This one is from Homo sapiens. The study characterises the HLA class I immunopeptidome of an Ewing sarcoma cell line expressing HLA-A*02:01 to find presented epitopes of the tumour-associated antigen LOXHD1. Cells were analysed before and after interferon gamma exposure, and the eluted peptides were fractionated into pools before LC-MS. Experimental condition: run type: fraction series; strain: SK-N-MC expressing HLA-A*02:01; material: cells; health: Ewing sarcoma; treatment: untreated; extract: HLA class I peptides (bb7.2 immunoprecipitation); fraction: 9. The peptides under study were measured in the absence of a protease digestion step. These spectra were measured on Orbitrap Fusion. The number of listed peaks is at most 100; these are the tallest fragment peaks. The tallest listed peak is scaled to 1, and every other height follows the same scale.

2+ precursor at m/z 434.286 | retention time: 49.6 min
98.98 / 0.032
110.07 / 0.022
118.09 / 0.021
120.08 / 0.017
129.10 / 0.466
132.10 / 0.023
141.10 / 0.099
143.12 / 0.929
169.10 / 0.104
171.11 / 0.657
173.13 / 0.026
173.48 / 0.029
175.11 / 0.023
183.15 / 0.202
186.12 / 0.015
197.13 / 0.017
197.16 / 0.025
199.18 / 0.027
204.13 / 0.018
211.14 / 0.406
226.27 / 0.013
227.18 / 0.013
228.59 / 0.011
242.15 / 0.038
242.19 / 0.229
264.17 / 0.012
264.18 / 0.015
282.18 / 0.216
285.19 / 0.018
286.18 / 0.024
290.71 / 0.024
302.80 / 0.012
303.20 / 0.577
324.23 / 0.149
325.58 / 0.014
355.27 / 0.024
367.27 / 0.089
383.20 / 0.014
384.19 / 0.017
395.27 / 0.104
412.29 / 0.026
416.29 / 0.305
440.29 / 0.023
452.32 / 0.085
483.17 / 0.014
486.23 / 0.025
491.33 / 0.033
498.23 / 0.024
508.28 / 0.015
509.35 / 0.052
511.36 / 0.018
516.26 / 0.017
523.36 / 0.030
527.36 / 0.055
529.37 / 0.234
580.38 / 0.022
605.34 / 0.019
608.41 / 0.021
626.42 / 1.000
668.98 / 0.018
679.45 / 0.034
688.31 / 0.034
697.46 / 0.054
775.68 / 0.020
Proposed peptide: AVAPLIKGV, probability 0.99
PTMs: none
Molecular formula: C41H74N10O10
Bond coverage: 7 of 8
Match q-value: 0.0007
Source protein: Chromosome-associated kinesin KIF4A (KIF4A, O95239)
Species: Homo sapiens
Observed mass: 866.557 Da
Order not fixed by the main ion series: A1-V2
Identified fragments:
  118.09 y_1
  141.10 internal-AP-CO
  143.12 a_2
  169.10 internal-AP
  171.11 b_2
  175.11 y_2
  183.15 internal-PL-CO
  186.12 internal-KG
  199.18 internal-LI-CO
  211.14 internal-PL
  227.18 internal-LI
  242.15 b_3
  242.19 internal-IK
  282.18 internal-APL
  285.19 y_3-H2O
  286.18 y_3-NH3
  303.20 y_3
  324.23 internal-PLI
  355.27 internal-LIK
  395.27 internal-APLI
  412.29 internal-LIKG
  416.29 y_4
  452.32 internal-PLIK
  509.35 internal-PLIKG
  529.37 y_5
  626.42 y_6
  697.46 y_7